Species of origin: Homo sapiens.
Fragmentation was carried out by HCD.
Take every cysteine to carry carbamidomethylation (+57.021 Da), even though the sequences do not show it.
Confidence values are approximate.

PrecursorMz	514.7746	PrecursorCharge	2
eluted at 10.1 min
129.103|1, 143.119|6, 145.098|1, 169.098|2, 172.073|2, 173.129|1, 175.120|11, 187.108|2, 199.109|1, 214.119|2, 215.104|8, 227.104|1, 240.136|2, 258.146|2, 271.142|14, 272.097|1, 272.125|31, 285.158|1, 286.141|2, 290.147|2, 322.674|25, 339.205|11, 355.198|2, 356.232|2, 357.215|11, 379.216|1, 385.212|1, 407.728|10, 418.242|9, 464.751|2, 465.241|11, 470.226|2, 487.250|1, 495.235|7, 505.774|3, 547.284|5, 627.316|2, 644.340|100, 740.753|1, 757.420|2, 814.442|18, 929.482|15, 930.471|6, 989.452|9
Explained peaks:
- y1, 175.120
- y2, 290.147
- y3, 418.242
- y4, 547.284
- y5, 644.340
- y5++, 322.674
- y6, 757.420
- y6++, 379.216
- y7, 814.442
- y7++, 407.728
- y8, 929.482
- y8++, 465.241
- b2, 215.104
- b3, 272.125
- b4, 385.212
- y5-NH3, 627.316
- a2, 187.108
- a4, 357.215
- parent-H2O++, 505.774
- PE-CO internal, 199.109
- PE internal, 227.104
- EK-H2O internal, 240.136
- EK internal, 258.146
- N[+0.9840]GL internal, 286.141
- PEK internal, 355.198
- PEKD internal, 470.226
Interpretation: VN[+0.9840]GLPEKDR
Conf.: confident, 99%
Chemical formula: C43H73N13O16
Explained intensity: 79%
Source protein: Leukocyte-associated immunoglobulin-like receptor 1 (LAIR1, Q6GTX8)
Location: 226-234
Precursor neutral mass: 1027.535 Da
Stretches of unproven order: none